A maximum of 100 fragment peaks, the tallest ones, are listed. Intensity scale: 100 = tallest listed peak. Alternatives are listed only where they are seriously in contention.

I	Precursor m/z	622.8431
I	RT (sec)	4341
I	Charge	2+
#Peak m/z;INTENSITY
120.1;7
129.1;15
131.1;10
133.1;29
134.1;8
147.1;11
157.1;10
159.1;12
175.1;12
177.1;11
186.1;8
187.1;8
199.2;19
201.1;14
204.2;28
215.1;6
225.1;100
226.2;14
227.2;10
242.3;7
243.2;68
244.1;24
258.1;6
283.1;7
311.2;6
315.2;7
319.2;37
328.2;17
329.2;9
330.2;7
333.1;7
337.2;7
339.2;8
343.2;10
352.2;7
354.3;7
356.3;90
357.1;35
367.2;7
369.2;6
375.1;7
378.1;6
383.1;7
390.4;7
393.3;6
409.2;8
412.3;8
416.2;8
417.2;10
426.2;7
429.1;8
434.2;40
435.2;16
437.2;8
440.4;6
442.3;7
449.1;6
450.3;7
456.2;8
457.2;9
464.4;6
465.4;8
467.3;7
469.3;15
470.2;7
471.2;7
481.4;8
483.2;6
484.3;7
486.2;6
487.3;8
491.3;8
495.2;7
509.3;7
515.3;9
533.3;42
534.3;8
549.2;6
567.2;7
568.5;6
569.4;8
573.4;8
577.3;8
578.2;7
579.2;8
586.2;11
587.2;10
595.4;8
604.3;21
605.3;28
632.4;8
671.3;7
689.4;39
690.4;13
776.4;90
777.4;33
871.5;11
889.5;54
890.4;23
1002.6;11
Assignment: [+42.0106]-SLLLSGVVDDGK
Estimated probability: 0.99
Mods: acetylation on the N-terminus
Precursor error: +4.5 ppm
Intensity explained: 55%
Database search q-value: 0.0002
Protein match: Peroxisomal membrane protein PEX14 (Tb10.100.0130, Q38CL4)
Measured neutral mass: 1243.672 Da
Stretches of unproven order: S1-L2
Fragment assignments: 147.1 is y1, 204.2 is y2, 319.2 is y3, 434.2 is y4, 533.3 is y5, 632.4 is y6, 689.4 is y7, 776.4 is y8, 889.5 is y9, 1002.6 is y10, 243.2 is b2, 356.3 is b3, 469.3 is b4, 129.1 is y1-H2O, 186.1 is y2-H2O, 416.2 is y4-H2O, 417.2 is y4-NH3, 515.3 is y5-H2O, 671.3 is y7-H2O, 871.5 is y9-H2O, 225.1 is b2-H2O, 595.4 is b6-H2O, 215.1 is a2, 328.2 is a3, 435.2 is y4 M+1, 534.3 is y5 M+1, 690.4 is y7 M+1, 777.4 is y8 M+1, 890.4 is y9 M+1

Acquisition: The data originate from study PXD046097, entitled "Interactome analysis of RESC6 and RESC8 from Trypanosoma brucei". Species sampled: Trypanosoma brucei. The sample: strain: procyclic form 29-13; material: mitochondrial extract; extract: streptavidin pulldown of biotinylated proteins; genotype: RESC6-TurboID, RESC14 RNAi. Proteins were proteolysed with trypsin. Instrument = Orbitrap Fusion Lumos; fragmentation = HCD. Fragments were measured at unit resolution, so match them within 0.5 m/z.